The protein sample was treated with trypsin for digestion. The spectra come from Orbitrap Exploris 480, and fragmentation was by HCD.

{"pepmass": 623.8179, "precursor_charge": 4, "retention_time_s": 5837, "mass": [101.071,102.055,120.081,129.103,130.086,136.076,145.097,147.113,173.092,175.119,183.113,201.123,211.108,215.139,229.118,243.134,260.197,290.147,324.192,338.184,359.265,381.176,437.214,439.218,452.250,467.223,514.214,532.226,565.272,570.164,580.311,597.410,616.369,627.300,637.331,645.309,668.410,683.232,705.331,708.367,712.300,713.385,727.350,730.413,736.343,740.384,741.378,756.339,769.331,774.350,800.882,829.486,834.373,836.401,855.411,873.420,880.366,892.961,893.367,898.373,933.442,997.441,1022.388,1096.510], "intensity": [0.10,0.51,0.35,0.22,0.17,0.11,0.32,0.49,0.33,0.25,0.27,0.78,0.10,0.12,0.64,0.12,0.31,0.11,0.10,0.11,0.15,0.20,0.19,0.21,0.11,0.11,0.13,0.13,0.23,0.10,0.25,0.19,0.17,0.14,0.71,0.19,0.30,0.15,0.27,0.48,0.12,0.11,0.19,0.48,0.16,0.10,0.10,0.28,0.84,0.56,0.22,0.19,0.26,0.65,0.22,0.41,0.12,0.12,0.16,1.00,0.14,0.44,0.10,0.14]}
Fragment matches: 147.113 y1 +K, 183.113 y3^2 +AF, 452.250 y4 +S, 637.331 y7 +GGA, 708.367 y8 +A, 201.123 b2 +TV, 338.184 b3 +H, 467.223 b4 +E, 580.311 b5 +I, 727.350 b13^2, 800.882 b14^2 +F, 836.401 b15^2 +A, 129.103 y1-H2O, 130.086 y1-NH3, 102.055 immonium E, 120.081 immonium F
Candidate: TVHEIDSDSALREFAIAGGASAFK, near certain
Elemental formula: C109H170N30O37 | Precursor error: +3.3 ppm | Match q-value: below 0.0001 | Protein: Cbb3-type cytochrome c oxidase subunit FixPc (fixPc, P72287) | Protein positions: 95-118 | Organism: Rhizobium leguminosarum | Order taken from the database: T1-V2, D6-E13, G18-A20, A22-F23
Likely interfering peptide: TAETELEVVEGM[Oxidation]QFDR, charge 3, m/z 623.96; its peaks: 173.092 b2, 175.119 y1, 290.147 y2, 437.214 y3, 532.226 b5, 565.272 y4, 645.309 b6, 769.331 y6, 774.350 b7, 873.420 b8, 898.373 y7, 997.441 y8, 1096.510 y9